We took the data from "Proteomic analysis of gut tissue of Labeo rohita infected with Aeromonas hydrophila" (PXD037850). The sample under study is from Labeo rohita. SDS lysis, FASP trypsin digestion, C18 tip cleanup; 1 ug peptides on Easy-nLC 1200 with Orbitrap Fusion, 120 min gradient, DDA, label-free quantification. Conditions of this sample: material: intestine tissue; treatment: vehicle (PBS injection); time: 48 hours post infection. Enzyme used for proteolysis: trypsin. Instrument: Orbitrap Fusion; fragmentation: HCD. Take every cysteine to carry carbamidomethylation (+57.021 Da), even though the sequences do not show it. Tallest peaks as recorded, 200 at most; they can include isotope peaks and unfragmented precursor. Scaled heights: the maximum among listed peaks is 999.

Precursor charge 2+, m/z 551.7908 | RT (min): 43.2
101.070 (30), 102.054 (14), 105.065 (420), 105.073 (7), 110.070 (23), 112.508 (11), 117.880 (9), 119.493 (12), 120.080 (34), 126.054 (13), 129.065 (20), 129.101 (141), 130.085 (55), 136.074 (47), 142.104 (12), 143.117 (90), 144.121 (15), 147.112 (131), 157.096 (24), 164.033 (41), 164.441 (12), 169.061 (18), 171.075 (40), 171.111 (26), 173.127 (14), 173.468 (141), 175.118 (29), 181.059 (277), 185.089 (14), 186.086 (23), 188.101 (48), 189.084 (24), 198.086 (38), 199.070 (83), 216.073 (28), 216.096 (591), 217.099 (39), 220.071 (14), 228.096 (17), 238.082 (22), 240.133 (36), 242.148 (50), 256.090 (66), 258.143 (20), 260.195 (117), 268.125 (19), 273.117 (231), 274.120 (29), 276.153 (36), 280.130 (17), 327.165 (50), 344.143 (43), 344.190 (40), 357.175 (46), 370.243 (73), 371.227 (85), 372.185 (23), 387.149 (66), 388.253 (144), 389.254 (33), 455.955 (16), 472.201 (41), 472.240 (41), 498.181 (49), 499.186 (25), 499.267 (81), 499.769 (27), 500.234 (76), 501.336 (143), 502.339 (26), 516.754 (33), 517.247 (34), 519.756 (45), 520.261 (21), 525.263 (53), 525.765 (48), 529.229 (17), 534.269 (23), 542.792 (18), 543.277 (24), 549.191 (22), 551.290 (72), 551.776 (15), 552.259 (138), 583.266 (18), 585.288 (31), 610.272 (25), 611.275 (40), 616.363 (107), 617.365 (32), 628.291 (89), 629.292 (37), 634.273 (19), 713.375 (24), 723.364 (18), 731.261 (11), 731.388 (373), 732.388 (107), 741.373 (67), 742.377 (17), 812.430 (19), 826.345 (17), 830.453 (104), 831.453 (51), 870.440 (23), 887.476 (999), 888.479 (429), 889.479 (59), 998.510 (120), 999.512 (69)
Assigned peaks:
y1	147.11
y2	260.20
y3	388.25
y4	501.34
y5	616.36
y6	731.39
y7	830.45
y8	887.48
b2	216.10
b3	273.12
b4	372.19
y1-H2O	129.10
y1-NH3	130.09
y3-H2O	370.24
y3-NH3	371.23
y6-H2O	713.38
y9-NH3	998.51
y9-H2O++	499.27
b2-H2O	198.09
b2-NH3	199.07
b3-NH3	256.09
b8-NH3	826.35
a2	188.10
a4	344.19
prec-NH3++	543.28
int(GV)	157.10
int(QG)	186.09
int(IQ)	242.15
int(N(deam)DI)	344.14
int(DIQ)	357.18
int(GVN(deam)D)	387.15
int(N(deam)DIQ)	472.20
immonium Q	101.07
b2 iso1	217.10
b3 iso1	274.12
y3 iso1	389.25
y9-H2O++ iso1	499.77
y4 iso1	502.34
y5 iso1	617.37
y6 iso1	732.39
y7 iso1	831.45
y8 iso1	888.48
y8 iso2	889.48
y9-NH3 iso1	999.51
Assignment: SQGVN(deam)DIQIK 99%
Modified residues: deamidation on N5
Calculated monoisotopic mass: 1101.5666 Da
Order taken from the database: S1-Q2